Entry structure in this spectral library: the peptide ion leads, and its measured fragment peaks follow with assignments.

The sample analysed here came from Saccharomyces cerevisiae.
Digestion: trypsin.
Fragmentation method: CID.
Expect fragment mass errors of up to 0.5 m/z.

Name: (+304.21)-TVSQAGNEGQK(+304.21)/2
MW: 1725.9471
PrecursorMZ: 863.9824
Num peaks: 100
304.97 8
378.22 10 a1
388.17 21
406.12 46 b1
407.33 12
422.04 13
451.17 35 y1
452.18 35
487.38 9 b2-18
505.29 63 b2
506.22 16 b2 iso1
574.31 8 b3-18
575.51 13
592.16 52 b3
606.34 14
609.29 13
621.10 10
636.13 73 y3
636.83 9
637.49 14
653.57 8
662.64 9
713.49 8
720.47 56 b4
721.55 17 b4 iso1
747.15 27
749.79 11
763.31 12
765.34 35 y4
766.33 8 y4 iso1
775.82 21
780.18 10
786.28 8
787.29 14
791.31 48 b5
792.30 26 b5 iso1
793.07 9
794.47 9
815.37 78
821.10 8
832.56 26
834.45 13
841.29 13
842.28 13
845.48 24
846.56 27
855.16 45 precursor-18(2+)
855.93 32
879.32 13 y5
892.64 14
918.46 8 y6-18
935.40 12
936.31 68 y6
937.51 53
962.55 31 b7
963.51 19 b7 iso1
1007.43 70 y7
1008.31 39 y7 iso1
1064.53 18
1088.66 10
1091.53 82 b8
1092.53 54 b8 iso1
1100.32 17
1118.51 13 y8-17
1119.66 17
1122.78 14
1135.59 22 y8
1136.58 17 y8 iso1
1138.72 9
1148.68 18 b9
1159.46 9
1166.48 17
1196.54 12
1205.52 8 y9-17
1222.69 83 y9
1223.56 59 y9 iso1
1276.60 38 b10
1277.58 38 b10 iso1
1321.80 35 y10
1322.78 14 y10 iso1
1323.44 16
1324.86 9
1422.77 18
1423.53 13
1494.69 20
1495.87 9
1497.52 19
1498.84 9
1549.75 12
1553.84 12
1556.02 9
1565.66 29
1566.72 99
1567.65 91
1568.83 30
1569.72 76
1570.80 100
1571.69 46
1572.69 81
1573.82 14
Match confidence: 0.99

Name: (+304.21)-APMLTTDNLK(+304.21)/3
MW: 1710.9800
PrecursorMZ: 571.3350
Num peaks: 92
274.58 14
275.36 2
303.08 3
331.01 1
339.80 1
359.16 2
375.03 1
376.60 13
379.07 1
388.09 2
393.62 2
396.24 2
396.97 1
400.74 2
402.64 2
405.18 13
409.75 6 b5(2+)
432.09 2
439.16 5
440.22 1
442.24 2
448.15 6
450.29 6
451.28 80 y1
452.37 12 y1 iso1
453.38 1
454.64 4
460.29 3 b6(2+)
471.77 2
480.65 24
481.54 1
489.66 4
490.67 1
498.10 2
504.94 3
508.74 5
517.66 2
521.16 3
540.12 1
545.23 2
546.04 2
547.33 5 y2-17
548.25 48
549.20 7
551.11 1
554.13 56
556.67 1
558.89 3
559.58 27
560.31 1
560.96 1
562.18 1
564.26 3 y2
565.28 11 precursor-18(3+)
574.93 3 b8(2+)
582.00 3
582.87 85
604.16 5 b3
605.23 25
606.33 3
608.34 1
614.83 1
617.18 4
622.32 6
623.20 2
630.51 2
631.42 100 b9(2+)
633.41 1
640.06 1
644.23 2
659.22 1
661.21 2
678.34 5 y3
690.39 1
717.31 7 b4
718.65 1
752.45 2
758.28 1
776.25 9 y4-17
777.82 2
786.26 3
793.35 2
804.39 5
809.38 3
818.33 6 b5
877.24 1
903.40 8
904.32 2
960.49 6
1034.56 1
1164.48 4
1165.48 1
Match confidence: 0.99

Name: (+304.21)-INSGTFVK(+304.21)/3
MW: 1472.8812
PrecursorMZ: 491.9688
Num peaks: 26
275.65 4 y2(2+)
349.22 12 y3(2+)
380.11 1
389.14 5 b5(2+)
399.80 2 y4(2+)
439.64 2
448.57 1
450.10 3
451.21 53 y1
452.36 6 y1 iso1
453.80 41 b6-18(2+)
462.69 30 b6(2+)
471.30 5
480.04 8
486.00 75 precursor-18(3+)
487.24 2
498.24 2
503.34 11 b7-18(2+)
512.31 100 b7(2+)
549.41 1
550.44 27 y2
676.52 2 b4
697.36 2 y3
759.28 2
777.58 8 b5
924.53 4 b6
Match confidence: 0.99

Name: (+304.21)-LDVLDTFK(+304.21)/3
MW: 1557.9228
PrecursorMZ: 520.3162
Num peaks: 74
299.58 13 y2(2+)
333.16 12
334.27 1
350.07 12 y3(2+)
364.79 1
373.07 6
373.85 1
389.65 4
391.14 3
397.36 1
398.68 5
407.76 3 y4(2+)
430.81 9 b5(2+)
447.66 24
450.48 8
451.22 81 y1
452.20 8 y1 iso1
460.63 1
461.52 2
464.24 2 y5(2+)
465.22 28
466.26 4
467.28 2
471.93 4
472.92 4
473.65 4
474.26 1
481.28 64 b6(2+)
496.01 1
496.76 3
498.59 1
503.03 2
504.17 79
505.63 2
508.09 7
508.86 1
514.23 98
515.20 1
525.66 2
531.88 4
533.47 1
540.78 6
544.79 1
545.76 100 b7-18(2+)
546.97 3
547.79 54
551.32 3
552.34 33
553.68 5
554.80 93 b7(2+)
565.91 1
580.79 1
597.45 1
598.24 25 y2
599.13 3 y2 iso1
612.26 2
632.34 7 b3
665.40 9
676.49 1
699.10 3
713.94 1
745.41 3 b4
746.73 1
781.16 2
781.84 3
814.34 2 y4
860.47 8 b5
861.53 2 b5 iso1
894.44 5
895.30 2
943.56 4
944.53 1
961.35 5 b6
962.26 3 b6 iso1
Match confidence: 0.99

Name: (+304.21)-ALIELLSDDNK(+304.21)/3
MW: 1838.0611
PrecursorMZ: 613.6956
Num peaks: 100
282.70 6
380.75 6
388.53 10
422.69 49 b5(2+)
432.72 15
440.01 5
441.31 16
449.91 11
450.59 9
451.24 77 y1
452.20 19 y1 iso1
453.21 17
465.11 26
469.73 5
474.32 6
478.60 10
479.22 87 b6(2+)
487.16 15
489.54 10
495.79 6
497.63 10
503.75 8
504.77 7
507.52 8
508.43 15
513.66 17
514.94 7
521.64 12
522.64 32 b7(2+)
530.90 7
536.57 7
538.08 28
546.12 7
547.28 14 y2-18
550.16 29
551.17 16
553.02 5
560.30 7
561.63 7
563.08 5
565.46 13
570.80 7
572.00 6
577.18 22
581.22 12
588.28 9
590.18 5
591.78 13
592.98 7
594.41 14
597.99 11
600.35 6
601.87 30
603.33 10
607.56 47 precursor-18(3+)
635.41 6
636.48 6
637.58 14
642.59 12
643.30 5
644.93 69
645.89 5
647.32 5
648.95 25
651.14 20
662.99 9
665.83 8
673.21 8
679.15 7
680.34 15 y3
681.32 5 y3 iso1
687.31 10
693.47 15
694.55 100 b10(2+)
695.48 25
696.12 6
710.17 5
710.90 5
716.93 6
731.33 16 b4
745.44 9
755.98 6
768.73 5
769.57 10
775.07 13
778.42 13
782.87 8
792.81 17
795.10 10
798.12 6
821.27 8
840.18 5
844.46 31 b5
865.45 16
870.77 8
882.24 27
957.52 17 b6
958.39 7 b6 iso1
1121.58 8
1175.54 6
Match confidence: 0.99

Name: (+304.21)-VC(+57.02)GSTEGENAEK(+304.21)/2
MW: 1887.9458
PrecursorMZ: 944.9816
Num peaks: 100
320.96 7
404.11 30 b1
417.96 25
450.30 11
451.55 16 y1
455.80 24
504.13 6
567.00 16
575.12 11
606.27 38
614.16 11
617.22 11
620.13 15
626.02 13
651.03 19
665.42 13
677.08 11
680.20 19
708.61 44 b4
714.96 15
717.66 14
720.13 6
720.76 12
740.03 10
748.11 12
749.46 16
754.09 28
754.97 23
764.85 43
765.45 15 y4
810.82 33
831.96 21
841.47 25
853.43 17
854.38 15
880.23 8
881.42 8
888.43 8
894.33 19 y5
896.03 21
899.32 40
910.28 27
912.39 16
913.82 37
914.61 16
920.26 12
921.82 57
926.92 66
928.14 9
935.59 25
995.29 24
996.48 43
1013.38 16
1075.00 38
1080.39 19
1124.40 65 b8
1142.29 9
1147.10 15
1179.88 16
1180.50 10
1181.43 21
1184.57 13
1219.53 11
1220.69 5
1234.69 43
1237.36 10
1254.73 10
1268.87 62 y9
1269.68 26 y9 iso1
1281.49 14
1283.65 14
1292.34 15
1309.50 19 b10
1310.47 12 b10 iso1
1332.81 8
1334.59 15
1406.59 8
1412.68 10
1421.47 17
1437.19 19
1439.59 29
1440.41 36
1467.78 6 y11-18
1469.43 24
1485.79 89 y11
1488.06 22
1602.75 12
1659.48 25
1709.81 24
1710.54 17
1714.00 18
1716.16 10
1727.79 69
1728.63 50
1730.15 12
1731.72 100
1732.80 22
1733.66 50
1734.76 56
1735.87 21
Match confidence: 0.99